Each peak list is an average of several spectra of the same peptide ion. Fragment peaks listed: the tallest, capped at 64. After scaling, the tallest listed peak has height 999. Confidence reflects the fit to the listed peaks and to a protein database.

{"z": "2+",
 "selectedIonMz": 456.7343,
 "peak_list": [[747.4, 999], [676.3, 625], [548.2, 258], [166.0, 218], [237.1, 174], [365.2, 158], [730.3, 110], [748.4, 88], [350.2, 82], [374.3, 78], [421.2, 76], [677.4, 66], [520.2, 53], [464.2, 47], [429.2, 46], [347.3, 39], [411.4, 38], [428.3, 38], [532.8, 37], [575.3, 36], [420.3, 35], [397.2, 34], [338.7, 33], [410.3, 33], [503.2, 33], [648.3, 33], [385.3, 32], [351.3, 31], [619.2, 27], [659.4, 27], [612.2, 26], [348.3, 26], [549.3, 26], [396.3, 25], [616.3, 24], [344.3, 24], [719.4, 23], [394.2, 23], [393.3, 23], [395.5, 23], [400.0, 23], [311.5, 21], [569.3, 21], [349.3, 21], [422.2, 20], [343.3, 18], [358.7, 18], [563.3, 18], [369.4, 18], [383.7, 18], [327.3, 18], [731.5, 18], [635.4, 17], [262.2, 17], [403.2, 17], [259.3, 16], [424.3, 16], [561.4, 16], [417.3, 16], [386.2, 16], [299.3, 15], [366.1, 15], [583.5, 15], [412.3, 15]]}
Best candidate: WYVVQAF
Chance of being right: 99%
Modifications: none
Elemental formula: C47H61N9O10
Calculated monoisotopic mass: 911.4541 Da
Cleavages seen: 5 of 6
From protein: Transcription termination/antitermination protein NusG (nusG, P0AFG0)
Location: 9-15
Protein's organism: Escherichia coli
What each peak is:
166.0: y1+
237.1: y2+
350.2: b2+
365.2: y3+
366.1: y3+ isotope
421.2: a3+
464.2: y4+
548.2: b4+
549.3: b4+ isotope
648.3: a5+
676.3: b5+
677.4: b5+ isotope
719.4: a6+
730.3: b6-NH3+
747.4: b6+
748.4: b6+ isotope

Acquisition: Sample species: Escherichia coli. The method of fragmentation was CID. Fragment m/z values are accurate only to about 0.5.